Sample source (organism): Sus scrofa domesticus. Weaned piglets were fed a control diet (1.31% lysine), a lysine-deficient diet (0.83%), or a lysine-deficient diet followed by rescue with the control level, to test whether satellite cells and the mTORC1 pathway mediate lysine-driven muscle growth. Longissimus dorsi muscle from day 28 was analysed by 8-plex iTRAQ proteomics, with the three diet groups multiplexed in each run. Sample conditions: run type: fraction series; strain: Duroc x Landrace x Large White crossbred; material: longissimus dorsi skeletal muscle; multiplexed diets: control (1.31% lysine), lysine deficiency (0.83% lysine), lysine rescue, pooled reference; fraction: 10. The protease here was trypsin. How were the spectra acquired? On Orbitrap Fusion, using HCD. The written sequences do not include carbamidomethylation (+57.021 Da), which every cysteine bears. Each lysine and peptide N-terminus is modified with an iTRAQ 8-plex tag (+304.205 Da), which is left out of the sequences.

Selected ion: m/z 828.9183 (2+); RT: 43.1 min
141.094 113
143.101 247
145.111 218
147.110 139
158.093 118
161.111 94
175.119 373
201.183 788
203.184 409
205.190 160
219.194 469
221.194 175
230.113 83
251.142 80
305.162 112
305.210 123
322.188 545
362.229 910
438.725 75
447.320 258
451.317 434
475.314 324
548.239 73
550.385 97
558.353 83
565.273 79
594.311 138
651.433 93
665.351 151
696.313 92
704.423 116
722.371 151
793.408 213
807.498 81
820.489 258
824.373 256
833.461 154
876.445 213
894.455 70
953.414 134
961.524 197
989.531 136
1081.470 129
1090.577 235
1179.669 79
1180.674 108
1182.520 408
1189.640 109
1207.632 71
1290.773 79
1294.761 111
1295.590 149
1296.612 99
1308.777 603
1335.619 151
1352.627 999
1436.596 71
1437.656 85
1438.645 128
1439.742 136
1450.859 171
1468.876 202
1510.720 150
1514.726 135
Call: GITQEQMNEFR
Est. probability: 99%
PTMs: only the fixed ones
Chemical formula: C63[13C]7H113N20[15N]O23S
Calculated monoisotopic mass: 1655.8244 Da
Precursor error: -1.4 ppm
Explained intensity: 34%
Cleavages seen: 9 of 10
Species: Sus scrofa
Measured neutral mass: 1655.822 Da
Residues whose order the peaks leave open: N8-E9
Explained peaks: y(1)-NH3 at 158.093 | y(1) at 175.119 | y(2)-NH3 at 305.162 | tag ion at 305.210 | y(2) at 322.188 | b(1) at 362.229 | a(2) at 447.320 | b(2) at 475.314 | y(4)-NH3 at 548.239 | b(3)-H2O at 558.353 | y(4) at 565.273 | y(5) at 696.313 | b(4) at 704.423 | y(6) at 824.373 | b(5) at 833.461 | y(7) at 953.414 | b(6) at 961.524 | y(8) at 1081.470 | y(9) at 1182.520 | y(10) at 1295.590